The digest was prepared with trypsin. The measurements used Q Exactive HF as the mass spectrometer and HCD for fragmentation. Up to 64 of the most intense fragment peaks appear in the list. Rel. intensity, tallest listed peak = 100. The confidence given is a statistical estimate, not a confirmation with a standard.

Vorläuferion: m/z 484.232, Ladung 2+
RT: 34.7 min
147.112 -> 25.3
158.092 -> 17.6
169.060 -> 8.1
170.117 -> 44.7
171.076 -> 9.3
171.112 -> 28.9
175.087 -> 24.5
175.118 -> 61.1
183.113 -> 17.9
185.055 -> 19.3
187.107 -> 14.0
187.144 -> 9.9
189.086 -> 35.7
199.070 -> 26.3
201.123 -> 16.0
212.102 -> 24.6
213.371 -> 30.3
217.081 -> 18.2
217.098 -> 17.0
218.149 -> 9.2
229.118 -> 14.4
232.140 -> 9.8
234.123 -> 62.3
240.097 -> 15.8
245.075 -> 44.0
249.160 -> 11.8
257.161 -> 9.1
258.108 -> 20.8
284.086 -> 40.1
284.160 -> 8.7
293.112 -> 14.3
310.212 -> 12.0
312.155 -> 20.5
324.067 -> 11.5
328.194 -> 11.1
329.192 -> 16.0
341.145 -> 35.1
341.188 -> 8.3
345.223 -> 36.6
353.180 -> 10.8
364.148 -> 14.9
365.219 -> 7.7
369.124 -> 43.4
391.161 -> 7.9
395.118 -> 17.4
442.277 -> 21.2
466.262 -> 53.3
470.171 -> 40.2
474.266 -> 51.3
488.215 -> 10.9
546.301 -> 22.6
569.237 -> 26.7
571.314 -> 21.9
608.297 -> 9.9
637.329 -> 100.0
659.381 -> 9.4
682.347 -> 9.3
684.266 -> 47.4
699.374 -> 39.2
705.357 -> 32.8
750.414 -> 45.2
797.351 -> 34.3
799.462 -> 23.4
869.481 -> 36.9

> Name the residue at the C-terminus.
Residue: lysine (K).

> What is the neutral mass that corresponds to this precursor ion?
It is 966.449 Da, since (m/z − 1.00728) × 2 gives that value.

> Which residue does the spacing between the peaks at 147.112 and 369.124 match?
The gap amounts to 222.012; the matching residue is cysteine (C) with cysteinylation at residue mass 222.013.

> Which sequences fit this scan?
1. GLLDVTC(cys)K 0.90

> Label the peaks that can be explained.
ion	m/z
y1	147.112
b2	171.112
y2	369.124
y3	470.171
y4	569.237
y5	684.266
y6	797.351